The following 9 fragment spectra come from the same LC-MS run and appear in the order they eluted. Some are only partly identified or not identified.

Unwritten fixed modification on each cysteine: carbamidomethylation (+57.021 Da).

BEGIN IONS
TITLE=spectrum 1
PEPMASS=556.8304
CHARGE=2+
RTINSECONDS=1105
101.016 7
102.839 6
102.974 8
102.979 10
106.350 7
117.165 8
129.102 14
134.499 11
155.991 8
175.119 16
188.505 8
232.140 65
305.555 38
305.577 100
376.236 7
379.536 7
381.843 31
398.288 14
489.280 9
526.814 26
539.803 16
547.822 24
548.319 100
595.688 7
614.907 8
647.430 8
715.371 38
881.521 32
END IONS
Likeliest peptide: KLRPEKEGR
Confidence: very strong
Competing matches: none in contention
Elemental formula: C47H85N17O14
Mass error: +0.1 ppm
Matched intensity: 47%
Protein's organism: Mus musculus
Stretches of unproven order: K1-R3, P4-E5, K6-E7
Fragment assignments: 175.119 [y1]; 232.140 [y2]; 489.280 [y4]; 715.371 [y6]; 398.288 [b3]; 881.521 [b7]; 547.822 [parent-18^2+]; 548.319 [parent-17^2+]

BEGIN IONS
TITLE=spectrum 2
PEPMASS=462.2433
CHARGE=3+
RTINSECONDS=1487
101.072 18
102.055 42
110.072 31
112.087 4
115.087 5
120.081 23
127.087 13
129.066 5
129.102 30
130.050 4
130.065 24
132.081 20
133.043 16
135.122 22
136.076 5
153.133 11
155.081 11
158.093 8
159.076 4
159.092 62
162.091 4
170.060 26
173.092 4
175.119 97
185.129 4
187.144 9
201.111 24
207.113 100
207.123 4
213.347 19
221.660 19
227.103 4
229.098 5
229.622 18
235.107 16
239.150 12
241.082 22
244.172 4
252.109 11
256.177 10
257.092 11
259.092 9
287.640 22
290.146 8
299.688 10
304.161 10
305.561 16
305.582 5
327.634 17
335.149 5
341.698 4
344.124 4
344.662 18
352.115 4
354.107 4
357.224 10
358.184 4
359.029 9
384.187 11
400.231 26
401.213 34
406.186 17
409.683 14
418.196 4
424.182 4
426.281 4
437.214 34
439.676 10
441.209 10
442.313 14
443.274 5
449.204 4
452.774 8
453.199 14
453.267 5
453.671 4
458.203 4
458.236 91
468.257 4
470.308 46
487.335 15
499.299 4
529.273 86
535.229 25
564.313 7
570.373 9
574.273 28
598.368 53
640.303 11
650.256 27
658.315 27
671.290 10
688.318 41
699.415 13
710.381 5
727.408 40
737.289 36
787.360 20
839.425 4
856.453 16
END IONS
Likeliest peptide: VRTLQEEAGPER
Confidence: very strong
Competing matches: none in contention
Elemental formula: C57H97N19O21
Mass error: -1.9 ppm
Matched intensity: 44%
Protein's organism: Mus musculus
Stretches of unproven order: V1-R2
Fragment assignments: 175.119 [y1]; 304.161 [y2]; 401.213 [y3]; 201.111 [y3^2+]; 458.236 [y4]; 229.622 [y4^2+]; 529.273 [y5]; 658.315 [y6]; 787.360 [y7]; 256.177 [b2]; 357.224 [b3]; 470.308 [b4]; 598.368 [b5]; 299.688 [b5^2+]; 727.408 [b6]; 856.453 [b7]; 158.093 [y1-17]; 384.187 [y3-17]; 441.209 [y4-17]; 640.303 [y6-18]; 449.204 [y8-18^2+]; 239.150 [b2-17]; 120.081 [b2-17^2+]; 710.381 [b6-17]; 839.425 [b7-17]; 442.313 [a4]; 570.373 [a5]; 699.415 [a6]; 499.299 [int RTLQ]; 101.072 [imm(Q)]; 102.055 [imm(E)]; 112.087 [imm(R-17)]
Likely interfering peptide: WSDEACR (2+), giving 335.149 [y2]; 406.186 [y3]; 535.229 [y4]; 650.256 [y5]; 737.289 [y6]

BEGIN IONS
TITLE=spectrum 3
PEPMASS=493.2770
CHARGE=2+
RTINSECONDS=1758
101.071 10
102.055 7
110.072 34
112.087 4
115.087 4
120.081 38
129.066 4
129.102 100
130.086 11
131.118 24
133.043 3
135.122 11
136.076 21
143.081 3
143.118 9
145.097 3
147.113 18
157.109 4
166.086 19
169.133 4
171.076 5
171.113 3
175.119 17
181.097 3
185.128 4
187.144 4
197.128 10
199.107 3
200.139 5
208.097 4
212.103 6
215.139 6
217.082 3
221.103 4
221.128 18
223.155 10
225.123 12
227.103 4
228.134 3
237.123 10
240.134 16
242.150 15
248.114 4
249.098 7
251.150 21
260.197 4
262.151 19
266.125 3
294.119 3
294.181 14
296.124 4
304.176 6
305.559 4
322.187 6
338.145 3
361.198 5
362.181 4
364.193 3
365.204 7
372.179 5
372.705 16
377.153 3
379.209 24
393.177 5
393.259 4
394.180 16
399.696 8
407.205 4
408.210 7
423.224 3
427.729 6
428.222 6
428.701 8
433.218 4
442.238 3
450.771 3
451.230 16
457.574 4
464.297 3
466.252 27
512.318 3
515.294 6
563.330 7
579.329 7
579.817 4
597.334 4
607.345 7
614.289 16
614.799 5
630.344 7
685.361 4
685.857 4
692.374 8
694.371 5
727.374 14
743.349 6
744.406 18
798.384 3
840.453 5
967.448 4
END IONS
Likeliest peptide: HQIIAEFK
Confidence: weak
Competing matches: none in contention
Fragment assignments: 147.113 [y1]; 294.181 [y2]; 423.224 [y3]; 607.345 [y5]; 304.176 [y5^2+]; 266.125 [b2]; 379.209 [b3]; 563.330 [b5]; 692.374 [b6]; 129.102 [y1-18]; 130.086 [y1-17]; 248.114 [b2-18]; 249.098 [b2-17]; 361.198 [b3-18]; 362.181 [b3-17]; 101.071 [imm(Q)]; 102.055 [imm(E)]; 110.072 [imm(H)]; 120.081 [imm(F)]

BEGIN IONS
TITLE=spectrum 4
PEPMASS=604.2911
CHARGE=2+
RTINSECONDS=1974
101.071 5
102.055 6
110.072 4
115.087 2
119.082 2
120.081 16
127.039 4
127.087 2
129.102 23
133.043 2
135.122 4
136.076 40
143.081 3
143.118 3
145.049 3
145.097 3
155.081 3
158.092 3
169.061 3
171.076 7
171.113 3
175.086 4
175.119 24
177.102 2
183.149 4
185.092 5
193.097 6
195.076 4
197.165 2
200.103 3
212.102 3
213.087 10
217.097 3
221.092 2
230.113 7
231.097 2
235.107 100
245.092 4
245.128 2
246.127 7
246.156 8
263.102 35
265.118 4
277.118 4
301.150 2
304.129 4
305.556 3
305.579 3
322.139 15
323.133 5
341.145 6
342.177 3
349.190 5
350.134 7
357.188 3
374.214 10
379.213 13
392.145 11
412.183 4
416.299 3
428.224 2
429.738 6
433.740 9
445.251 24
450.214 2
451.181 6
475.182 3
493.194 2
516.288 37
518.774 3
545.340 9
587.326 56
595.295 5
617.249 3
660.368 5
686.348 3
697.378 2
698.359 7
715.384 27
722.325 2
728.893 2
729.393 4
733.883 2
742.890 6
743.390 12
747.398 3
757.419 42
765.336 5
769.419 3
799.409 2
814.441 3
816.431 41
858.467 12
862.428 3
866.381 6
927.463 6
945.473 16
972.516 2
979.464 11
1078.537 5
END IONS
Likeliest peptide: DFETQAAAQAR
Confidence: very strong
Competing matches: none in contention
Elemental formula: C50H78N16O19
Mass error: +3.9 ppm
Matched intensity: 55%
Protein's organism: Mus musculus
Stretches of unproven order: D1-F2
Fragment assignments: 175.119 [y1]; 246.156 [y2]; 374.214 [y3]; 445.251 [y4]; 516.288 [y5]; 587.326 [y6]; 715.384 [y7]; 816.431 [y8]; 945.473 [y9]; 263.102 [b2]; 392.145 [b3]; 493.194 [b4]; 158.092 [y1-17]; 357.188 [y3-17]; 428.224 [y4-17]; 698.359 [y7-17]; 799.409 [y8-17]; 927.463 [y9-18]; 245.092 [b2-18]; 475.182 [b4-18]; 235.107 [a2]; 115.087 [int AA-28]; 143.081 [int AA]; 200.103 [int QA]; 212.102 [int TQ-18]; 213.087 [int ET-18]; 230.113 [int TQ]; 231.097 [int ET]; 277.118 [int FE]; 301.150 [int TQA]; 342.177 [int QAAA]; 101.071 [imm(Q)]; 102.055 [imm(E)]; 120.081 [imm(F)]

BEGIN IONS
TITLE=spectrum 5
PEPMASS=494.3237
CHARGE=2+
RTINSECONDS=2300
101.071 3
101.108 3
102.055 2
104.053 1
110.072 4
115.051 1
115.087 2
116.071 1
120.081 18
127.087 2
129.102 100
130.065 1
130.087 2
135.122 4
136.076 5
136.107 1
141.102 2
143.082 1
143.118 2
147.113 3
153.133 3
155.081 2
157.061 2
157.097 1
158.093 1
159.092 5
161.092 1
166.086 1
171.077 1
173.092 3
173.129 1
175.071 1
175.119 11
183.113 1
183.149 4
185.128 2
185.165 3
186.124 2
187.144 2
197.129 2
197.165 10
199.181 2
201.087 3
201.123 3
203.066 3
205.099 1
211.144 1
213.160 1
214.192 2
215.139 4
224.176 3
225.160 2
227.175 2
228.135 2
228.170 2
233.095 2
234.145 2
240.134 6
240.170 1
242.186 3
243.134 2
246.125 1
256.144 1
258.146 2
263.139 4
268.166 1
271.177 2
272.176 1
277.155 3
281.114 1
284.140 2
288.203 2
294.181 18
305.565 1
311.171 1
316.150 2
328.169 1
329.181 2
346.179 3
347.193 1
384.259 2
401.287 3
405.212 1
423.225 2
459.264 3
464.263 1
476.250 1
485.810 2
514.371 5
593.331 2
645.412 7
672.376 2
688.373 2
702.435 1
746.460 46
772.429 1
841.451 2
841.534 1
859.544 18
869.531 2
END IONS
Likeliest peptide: KITMIILR
Confidence: very strong
Competing matches: none in contention
Elemental formula: C45H86N12O10S
Mass error: +1.8 ppm
Matched intensity: 33%
Protein's organism: Mus musculus
Stretches of unproven order: none
Fragment assignments: 175.119 [y1]; 288.203 [y2]; 401.287 [y3]; 514.371 [y4]; 645.412 [y5]; 746.460 [y6]; 859.544 [y7]; 242.186 [b2]; 294.181 [b5^2+]; 158.093 [y1-17]; 271.177 [y2-17]; 384.259 [y3-17]; 841.534 [y7-18]; 224.176 [b2-18]; 225.160 [b2-17]; 101.108 [a1]; 214.192 [a2]; 485.810 [parent-17^2+]; 328.169 [int ITM-18]; 346.179 [int ITM]; 459.264 [int ITMI]; 104.053 [imm(M)]

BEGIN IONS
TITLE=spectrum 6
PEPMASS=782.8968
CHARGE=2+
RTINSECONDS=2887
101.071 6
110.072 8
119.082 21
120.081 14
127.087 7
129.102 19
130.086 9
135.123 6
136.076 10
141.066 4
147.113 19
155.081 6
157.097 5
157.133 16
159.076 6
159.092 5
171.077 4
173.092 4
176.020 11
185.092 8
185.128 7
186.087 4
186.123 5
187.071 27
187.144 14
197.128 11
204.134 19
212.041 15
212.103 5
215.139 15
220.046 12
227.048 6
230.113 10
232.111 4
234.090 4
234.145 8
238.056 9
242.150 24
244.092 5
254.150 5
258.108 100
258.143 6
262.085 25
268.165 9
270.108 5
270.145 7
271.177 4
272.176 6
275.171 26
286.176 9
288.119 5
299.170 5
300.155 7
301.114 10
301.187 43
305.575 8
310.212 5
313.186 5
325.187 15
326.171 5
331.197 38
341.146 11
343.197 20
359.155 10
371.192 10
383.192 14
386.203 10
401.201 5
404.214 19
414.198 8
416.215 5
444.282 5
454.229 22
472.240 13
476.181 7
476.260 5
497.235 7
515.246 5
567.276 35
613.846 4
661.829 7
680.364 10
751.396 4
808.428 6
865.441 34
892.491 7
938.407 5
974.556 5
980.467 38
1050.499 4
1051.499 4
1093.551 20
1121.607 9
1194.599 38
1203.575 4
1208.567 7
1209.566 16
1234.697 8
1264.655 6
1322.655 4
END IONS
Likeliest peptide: ADAITLDGGAIYEAGK
Confidence: very strong
Competing matches: none in contention
Elemental formula: C68H109N17O25
Mass error: +0.6 ppm
Matched intensity: 56%
Protein's organism: Mus musculus
Stretches of unproven order: A1-D2
Fragment assignments: 147.113 [y1]; 204.134 [y2]; 275.171 [y3]; 404.214 [y4]; 567.276 [y5]; 680.364 [y6]; 751.396 [y7]; 865.441 [y9]; 980.467 [y10]; 1093.551 [y11]; 1194.599 [y12]; 187.071 [b2]; 258.108 [b3]; 371.192 [b4]; 472.240 [b5]; 129.102 [y1-18]; 130.086 [y1-17]; 186.123 [y2-18]; 258.143 [y3-17]; 386.203 [y4-18]; 454.229 [b5-18]; 159.076 [a2]; 230.113 [a3]; 343.197 [a4]; 157.133 [int AI-28]; 185.128 [int AI]; 186.087 [int GGA]; 187.144 [int IT-28]; 197.128 [int IT-18]; 215.139 [int IT]; 242.150 [int GAI]; 268.165 [int AIT-18]; 286.176 [int AIT]; 299.170 [int GGAI]; 300.155 [int DAI]; 301.114 [int DGGA]; 401.201 [int DAIT]; 136.076 [imm(Y)]

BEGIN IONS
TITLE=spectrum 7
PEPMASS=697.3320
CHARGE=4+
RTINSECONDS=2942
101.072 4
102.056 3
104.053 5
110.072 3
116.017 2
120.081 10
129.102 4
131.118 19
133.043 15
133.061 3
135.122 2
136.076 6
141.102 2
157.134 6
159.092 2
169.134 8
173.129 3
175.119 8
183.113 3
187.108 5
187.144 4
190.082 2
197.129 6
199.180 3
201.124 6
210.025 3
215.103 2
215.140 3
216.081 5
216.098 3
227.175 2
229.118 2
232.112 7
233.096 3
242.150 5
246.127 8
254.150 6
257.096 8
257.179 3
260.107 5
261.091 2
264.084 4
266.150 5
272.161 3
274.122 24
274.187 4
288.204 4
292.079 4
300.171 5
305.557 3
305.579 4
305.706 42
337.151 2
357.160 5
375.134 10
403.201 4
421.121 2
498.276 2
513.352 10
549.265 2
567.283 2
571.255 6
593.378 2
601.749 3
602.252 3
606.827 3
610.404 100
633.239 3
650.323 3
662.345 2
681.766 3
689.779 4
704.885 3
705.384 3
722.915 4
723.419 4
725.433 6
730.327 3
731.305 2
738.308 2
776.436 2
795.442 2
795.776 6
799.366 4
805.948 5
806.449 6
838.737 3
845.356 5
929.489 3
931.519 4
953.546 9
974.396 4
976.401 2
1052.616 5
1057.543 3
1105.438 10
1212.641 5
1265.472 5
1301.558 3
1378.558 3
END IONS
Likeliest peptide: ICMEDGRWSGGEPVCVDIDPPKIR
Confidence: strong
Competing matches: none in contention
Elemental formula: C118H188N34O38S3
Mass error: +0.1 ppm
Matched intensity: 58%
Protein's organism: Mus musculus
Stretches of unproven order: I1-C2, M3-E12, D17-I18, P21-K22
Fragment assignments: 175.119 [y1]; 288.204 [y2]; 513.352 [y4]; 257.179 [y4^2+]; 610.404 [y5]; 305.706 [y5^2+]; 725.433 [y6]; 953.546 [y8]; 1052.616 [y9]; 1212.641 [y10]; 606.827 [y10^2+]; 704.885 [y12^2+]; 274.122 [b2]; 1378.558 [b12]; 689.779 [b12^2+]; 738.308 [b13^2+]; 593.378 [y5-17]; 246.127 [a2]; 169.134 [int PV-28]; 187.108 [int VD-28]; 197.129 [int PV]; 201.124 [int DI-28]; 215.103 [int VD]; 229.118 [int DI]; 232.112 [int VC-28]; 233.096 [int ME-28]; 260.107 [int VC]; 261.091 [int ME]; 264.084 [int CM-28]; 292.079 [int CM]; 357.160 [int PVC]; 375.134 [int CVD]; 421.121 [int CME]; 571.255 [int PVCVD]; 102.056 [imm(E)]; 104.053 [imm(M)]; 133.043 [imm(C(cam))]; 159.092 [imm(W)]; 705.384 [y12^2+ iso1]

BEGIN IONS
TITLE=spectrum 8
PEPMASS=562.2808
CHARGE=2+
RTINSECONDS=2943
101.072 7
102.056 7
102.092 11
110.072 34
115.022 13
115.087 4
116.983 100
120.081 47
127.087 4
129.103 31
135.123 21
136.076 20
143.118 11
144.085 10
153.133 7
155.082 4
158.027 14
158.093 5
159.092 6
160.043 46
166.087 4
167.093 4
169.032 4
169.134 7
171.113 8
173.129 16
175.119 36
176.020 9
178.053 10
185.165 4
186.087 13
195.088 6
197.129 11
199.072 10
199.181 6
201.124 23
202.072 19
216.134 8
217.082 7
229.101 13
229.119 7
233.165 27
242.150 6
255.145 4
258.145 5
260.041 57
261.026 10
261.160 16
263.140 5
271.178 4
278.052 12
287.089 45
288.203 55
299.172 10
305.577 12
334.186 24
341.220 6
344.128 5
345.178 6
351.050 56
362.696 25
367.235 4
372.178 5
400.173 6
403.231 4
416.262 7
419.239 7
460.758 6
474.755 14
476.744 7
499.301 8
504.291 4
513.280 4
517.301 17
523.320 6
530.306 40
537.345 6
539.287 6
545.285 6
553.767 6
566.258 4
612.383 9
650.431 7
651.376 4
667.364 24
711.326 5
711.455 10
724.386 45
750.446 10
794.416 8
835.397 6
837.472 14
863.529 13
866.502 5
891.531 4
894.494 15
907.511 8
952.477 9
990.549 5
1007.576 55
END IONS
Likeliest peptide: no confident match

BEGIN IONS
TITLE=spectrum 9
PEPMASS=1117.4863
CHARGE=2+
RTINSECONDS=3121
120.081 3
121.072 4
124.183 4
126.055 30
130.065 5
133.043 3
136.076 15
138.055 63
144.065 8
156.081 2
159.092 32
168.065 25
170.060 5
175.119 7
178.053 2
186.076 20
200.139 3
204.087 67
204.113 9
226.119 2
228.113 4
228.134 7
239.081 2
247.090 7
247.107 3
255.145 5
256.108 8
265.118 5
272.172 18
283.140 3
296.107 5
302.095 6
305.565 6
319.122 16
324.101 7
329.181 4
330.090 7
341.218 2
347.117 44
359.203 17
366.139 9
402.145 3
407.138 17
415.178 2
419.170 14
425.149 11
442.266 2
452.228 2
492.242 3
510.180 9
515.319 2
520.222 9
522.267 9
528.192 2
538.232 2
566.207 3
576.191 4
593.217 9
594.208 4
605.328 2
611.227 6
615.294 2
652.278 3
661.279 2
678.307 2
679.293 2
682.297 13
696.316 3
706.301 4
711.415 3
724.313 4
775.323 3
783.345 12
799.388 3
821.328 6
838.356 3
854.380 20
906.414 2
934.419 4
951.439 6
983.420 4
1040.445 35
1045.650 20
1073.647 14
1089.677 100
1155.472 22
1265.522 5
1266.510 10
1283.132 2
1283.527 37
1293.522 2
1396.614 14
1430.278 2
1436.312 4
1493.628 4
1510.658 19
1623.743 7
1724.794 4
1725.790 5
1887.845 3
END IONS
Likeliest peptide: WCYTLNIQDGEATCYSPR
Confidence: very strong
Competing matches: none in contention
Elemental formula: C96H140N26O32S2
Mass error: +0.5 ppm
Matched intensity: 50%
Protein's organism: Mus musculus
Stretches of unproven order: W1-C2
Fragment assignments: 175.119 [y1]; 272.172 [y2]; 359.203 [y3]; 522.267 [y4]; 682.297 [y5]; 783.345 [y6]; 854.380 [y7]; 983.420 [y8]; 1040.445 [y9]; 1155.472 [y10]; 1283.527 [y11]; 1396.614 [y12]; 1510.658 [y13]; 1623.743 [y14]; 1724.794 [y15]; 1887.845 [y16]; 347.117 [b2]; 510.180 [b3]; 611.227 [b4]; 724.313 [b5]; 838.356 [b6]; 951.439 [b7]; 255.145 [y2-17]; 1265.522 [y11-18]; 1266.510 [y11-17]; 1493.628 [y13-17]; 593.217 [b4-18]; 706.301 [b5-18]; 821.328 [b6-17]; 934.419 [b7-17]; 319.122 [a2]; 696.316 [a5]; 200.139 [int LN-28]; 228.134 [int LN]; 247.107 [int YT-18]; 265.118 [int YT]; 296.107 [int CY-28]; 302.095 [int DGE]; 324.101 [int CY]; 329.181 [int TLN]; 341.218 [int LNI]; 407.138 [int CYT-18]; 425.149 [int CYT]; 442.266 [int TLNI]; 492.242 [int YTLN]; 538.232 [int CYTL]; 133.043 [imm(C(cam))]; 136.076 [imm(Y)]; 159.092 [imm(W)]; 1725.790 [y15 iso1]

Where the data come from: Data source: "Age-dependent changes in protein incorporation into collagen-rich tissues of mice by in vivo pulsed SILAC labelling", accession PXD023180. Biological source: Mus musculus. Experimental condition: treatment: pulsed SILAC heavy lysine diet. Enzymatic digestion was performed using trypsin. Fragmentation method: HCD.